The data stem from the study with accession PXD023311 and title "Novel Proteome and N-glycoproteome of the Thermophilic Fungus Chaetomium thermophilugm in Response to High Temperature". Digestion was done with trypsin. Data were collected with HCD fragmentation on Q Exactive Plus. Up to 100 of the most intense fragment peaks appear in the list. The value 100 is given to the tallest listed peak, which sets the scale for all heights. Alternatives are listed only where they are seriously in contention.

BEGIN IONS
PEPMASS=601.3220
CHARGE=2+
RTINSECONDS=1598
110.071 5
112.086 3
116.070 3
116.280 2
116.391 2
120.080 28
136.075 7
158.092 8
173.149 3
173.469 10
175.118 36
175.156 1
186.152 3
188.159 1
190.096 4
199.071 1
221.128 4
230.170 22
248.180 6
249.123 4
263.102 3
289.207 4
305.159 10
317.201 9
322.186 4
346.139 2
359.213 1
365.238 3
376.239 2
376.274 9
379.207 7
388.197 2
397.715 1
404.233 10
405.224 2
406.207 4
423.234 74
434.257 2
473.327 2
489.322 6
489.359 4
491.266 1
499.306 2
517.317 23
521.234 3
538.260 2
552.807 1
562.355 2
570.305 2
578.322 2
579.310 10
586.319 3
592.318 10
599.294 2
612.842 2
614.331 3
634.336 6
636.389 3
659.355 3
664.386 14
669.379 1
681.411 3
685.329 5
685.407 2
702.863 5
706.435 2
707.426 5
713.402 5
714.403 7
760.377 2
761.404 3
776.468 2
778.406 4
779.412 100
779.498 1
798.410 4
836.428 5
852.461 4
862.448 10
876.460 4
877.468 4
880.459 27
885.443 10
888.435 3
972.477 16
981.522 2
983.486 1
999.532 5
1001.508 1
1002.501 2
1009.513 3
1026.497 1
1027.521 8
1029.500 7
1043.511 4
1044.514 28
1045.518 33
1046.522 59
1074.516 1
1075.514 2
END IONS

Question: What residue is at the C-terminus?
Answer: R, arginine.

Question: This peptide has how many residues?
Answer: The peptide has 8 residues.

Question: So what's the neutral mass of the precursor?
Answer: 1200.629 Da. Working: subtract the proton mass 1.00728 from the m/z, then multiply by 2.

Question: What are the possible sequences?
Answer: (tmt)-SSLFDTFR (99%)

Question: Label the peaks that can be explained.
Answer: b5 (779.412), y3 (423.234), y1 (175.118), Imm-F (120.080), b6 (880.459), b3 (517.317), cleaved tag (230.170), b4 (664.386), b6-H2O (862.448), y7 (885.443), y2-NH3 (305.159), prec-H2O^2 (592.318), b2 (404.233), b1 (317.201), b7 (1027.521), y1-NH3 (158.092), a3 (489.322), a7 (999.532), y5 (685.329), y6 (798.410), y3-NH3 (406.207), a6 (852.461), int TF-CO (221.128), int TF (249.123), y2 (322.186), a1 (289.207), int FD (263.102), y4-NH3 (521.234), b7-H2O (1009.513), a4 (636.389), Imm-R-NH3 (112.086), b5-H2O (761.404), y4 (538.260), a2 (376.239), y3-H2O (405.224), b3-H2O (499.306)
Probable co-eluting peptide: (tmt)-EPGTVYFASELK(tmt) [z=3] - y1 (376.274), y2 (489.359), b4 (614.331), b5 (713.402), y5 (776.468), b6 (876.460)